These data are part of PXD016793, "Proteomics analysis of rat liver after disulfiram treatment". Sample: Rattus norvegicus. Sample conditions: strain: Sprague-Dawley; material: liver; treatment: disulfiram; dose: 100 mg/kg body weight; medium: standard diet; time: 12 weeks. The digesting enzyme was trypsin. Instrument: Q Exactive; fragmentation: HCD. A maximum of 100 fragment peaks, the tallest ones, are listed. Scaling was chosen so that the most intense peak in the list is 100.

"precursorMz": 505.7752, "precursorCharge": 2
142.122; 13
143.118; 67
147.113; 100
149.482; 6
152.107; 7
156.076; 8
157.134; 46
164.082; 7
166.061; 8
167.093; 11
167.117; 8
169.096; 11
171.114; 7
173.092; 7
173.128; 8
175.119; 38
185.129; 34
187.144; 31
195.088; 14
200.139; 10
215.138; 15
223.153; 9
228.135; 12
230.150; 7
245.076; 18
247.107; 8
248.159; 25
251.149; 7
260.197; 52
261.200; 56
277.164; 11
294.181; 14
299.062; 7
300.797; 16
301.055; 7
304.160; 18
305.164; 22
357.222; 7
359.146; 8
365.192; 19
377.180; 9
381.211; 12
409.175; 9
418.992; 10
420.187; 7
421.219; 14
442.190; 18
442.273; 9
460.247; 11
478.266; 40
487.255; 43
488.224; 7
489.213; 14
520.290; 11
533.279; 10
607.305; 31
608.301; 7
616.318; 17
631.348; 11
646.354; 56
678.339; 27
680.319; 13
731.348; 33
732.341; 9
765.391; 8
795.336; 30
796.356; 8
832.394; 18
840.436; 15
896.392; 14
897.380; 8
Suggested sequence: [Carbamidomethyl]-IGHPAPSFK [moderate] / IGH[Carbamidomethyl]PAPSFK [very weak]
Fragment ions for the leading candidate: 147.113 (y1), 294.181 (y2), 381.211 (y3), 478.266 (y4), 646.354 (y6), 840.436 (y8), 171.114 (b1), 228.135 (b2), 365.192 (b3), 533.279 (b5), 460.247 (y4-H2O), 765.391 (y7-H2O), 143.118 (a1), 200.139 (a2)